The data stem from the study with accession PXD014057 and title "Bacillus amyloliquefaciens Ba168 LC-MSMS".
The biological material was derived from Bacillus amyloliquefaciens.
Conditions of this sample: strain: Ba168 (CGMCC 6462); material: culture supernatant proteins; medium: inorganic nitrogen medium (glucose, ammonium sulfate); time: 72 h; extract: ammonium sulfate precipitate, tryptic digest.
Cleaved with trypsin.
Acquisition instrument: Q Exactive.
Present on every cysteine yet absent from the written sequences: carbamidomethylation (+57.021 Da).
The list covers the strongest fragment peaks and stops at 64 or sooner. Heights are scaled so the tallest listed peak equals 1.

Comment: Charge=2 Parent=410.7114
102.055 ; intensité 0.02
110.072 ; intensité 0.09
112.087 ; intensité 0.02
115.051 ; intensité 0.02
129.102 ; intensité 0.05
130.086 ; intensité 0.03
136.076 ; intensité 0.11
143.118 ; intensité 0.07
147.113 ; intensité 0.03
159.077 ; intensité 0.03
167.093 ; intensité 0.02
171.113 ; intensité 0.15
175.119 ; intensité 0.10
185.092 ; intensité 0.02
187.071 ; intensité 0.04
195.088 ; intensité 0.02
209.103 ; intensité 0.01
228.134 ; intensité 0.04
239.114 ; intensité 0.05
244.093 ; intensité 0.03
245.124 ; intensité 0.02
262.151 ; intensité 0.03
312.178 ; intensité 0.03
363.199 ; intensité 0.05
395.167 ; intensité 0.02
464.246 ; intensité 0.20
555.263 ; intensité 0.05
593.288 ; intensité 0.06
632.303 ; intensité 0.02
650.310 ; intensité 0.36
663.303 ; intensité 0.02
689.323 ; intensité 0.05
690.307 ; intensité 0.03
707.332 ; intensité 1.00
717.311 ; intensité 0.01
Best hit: LGGETTSR, 99%
PTMs: none; Monoisotopic mass: 819.4086 Da; Error: -0.5 ppm; Share of listed intensity explained: 81%; Cleavage: one end was not made by the enzyme
Annotation:
E immonium 102.055
R-NH3 immonium 112.087
GG internal 115.051
a2 143.118
GE-CO internal 159.077
b2 171.113
y1 175.119
GE internal 187.071
b3 228.134
GGE internal 244.093
y2-NH3 245.124
y2 262.151
y3 363.199
y4 464.246
y5 593.288
y6-H2O 632.303
y6 650.310
y7-H2O 689.323
y7-NH3 690.307
y7 707.332